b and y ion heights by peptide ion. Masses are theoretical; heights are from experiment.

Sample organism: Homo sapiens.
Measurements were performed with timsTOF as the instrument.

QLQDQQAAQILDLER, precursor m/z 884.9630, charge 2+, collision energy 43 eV
417.246 48.73 y3
485.235 77.29 b4
532.273 7.56 y4
613.294 51.27 b5
645.357 100.00 y5
741.353 47.90 b6
758.441 68.90 y6
812.390 41.19 b7
883.427 73.10 b8
886.499 48.73 y7
957.536 49.58 y8
1011.485 72.27 b9
1028.573 37.82 y9
1527.776 23.54 y13

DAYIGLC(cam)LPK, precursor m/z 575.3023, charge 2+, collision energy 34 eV
244.166 96.09 y2
350.135 54.88 b3
357.250 63.72 y3
517.280 84.33 y4
520.240 34.30 b5
630.364 100.00 y5
687.386 94.14 y6
800.470 76.46 y7
963.533 54.88 y8

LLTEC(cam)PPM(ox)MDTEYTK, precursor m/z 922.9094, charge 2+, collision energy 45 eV
328.223 100.00 b3
411.224 70.31 y3
457.266 23.07 b4
540.266 53.86 y4
617.296 56.05 b5
641.314 40.65 y5
714.349 63.72 b6
1131.470 73.63 y9
1228.522 84.62 y10
1388.553 46.14 y11
1517.596 61.52 y12

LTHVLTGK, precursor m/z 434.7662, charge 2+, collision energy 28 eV
305.182 44.34 y3
352.198 38.13 b3
418.266 63.92 y4
451.266 100.00 b4
517.334 48.46 y5
564.350 47.41 b5
654.393 12.89 y6
722.420 47.95 b7
755.441 44.34 y7

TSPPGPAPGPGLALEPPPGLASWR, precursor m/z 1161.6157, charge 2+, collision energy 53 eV
519.267 63.18 y4
608.304 63.18 b7
632.352 56.59 y5
762.378 74.51 b9
786.426 23.58 y7
916.452 32.08 b11
980.531 100.00 y9
1029.536 35.84 b12
1100.573 58.50 b13
1293.695 11.32 y12
1342.700 39.62 b15

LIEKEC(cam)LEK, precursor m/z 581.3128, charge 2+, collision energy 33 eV
276.155 20.15 y2
356.218 38.06 b3
389.239 14.93 y3
549.270 100.00 y4
613.356 43.29 b5
678.313 91.80 y5
773.386 38.06 b6
806.408 52.98 y6
886.470 32.84 b7
935.450 51.51 y7
1015.513 20.90 b8
1048.534 82.81 y8

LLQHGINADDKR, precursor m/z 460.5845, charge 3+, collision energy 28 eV
209.624 28.56 y3^2
275.161 24.93 b5^2
302.656 58.35 y5^2
303.214 93.31 y2
355.234 11.55 b3
359.678 2.74 y6^2
418.241 77.83 y3
444.730 56.25 y8^2
492.293 15.50 b4
513.260 45.90 y9^2
533.268 26.76 y4
549.314 29.49 b5
577.289 49.24 y10^2
604.305 100.00 y5
633.831 37.70 y11^2
662.398 20.06 b6
718.348 96.68 y6
776.441 11.25 b7
831.432 20.97 y7
847.478 8.21 b8
888.453 56.54 y8
962.505 11.55 b9
1025.512 38.92 y9

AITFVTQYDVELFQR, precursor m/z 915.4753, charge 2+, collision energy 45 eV
286.176 79.05 b3
433.245 20.97 b4
450.246 84.67 y3
532.313 45.17 b5
563.330 37.08 y4
633.361 40.33 b6
692.373 58.89 y5
761.419 71.78 b7
906.468 100.00 y7
1069.531 45.97 y8
1298.638 61.28 y10

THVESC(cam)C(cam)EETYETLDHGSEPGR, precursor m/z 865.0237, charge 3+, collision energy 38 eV
338.182 46.66 b3
427.691 80.96 y8^2
467.225 20.95 b4
599.278 89.50 y11^2
602.289 59.03 y6
617.229 68.55 b10^2
739.348 28.56 y7
854.375 31.42 y8
874.318 100.00 b7
1024.902 70.46 b17^2
1063.923 70.46 y18^2
1128.444 59.03 y19^2
1132.403 45.70 b9
1177.979 55.22 y20^2
1181.465 46.66 b20^2

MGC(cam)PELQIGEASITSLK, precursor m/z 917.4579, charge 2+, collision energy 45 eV
349.100 50.00 b3
446.153 36.77 b4
448.277 100.00 y4
575.195 57.37 b5
648.393 34.57 y6
688.279 38.96 b6
719.430 69.87 y7
816.338 34.57 b7
848.472 37.50 y8
905.494 27.20 y9
929.422 35.30 b8
1018.578 25.73 y10
1146.636 34.57 y11
1259.721 52.20 y12

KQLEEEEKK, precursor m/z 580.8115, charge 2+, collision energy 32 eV
533.293 60.55 y4
628.330 52.29 b5
662.336 42.21 y5
757.373 32.10 b6
791.378 100.00 y6
886.415 74.32 b7
904.462 80.71 y7
1014.510 48.63 b8
1032.521 52.29 y8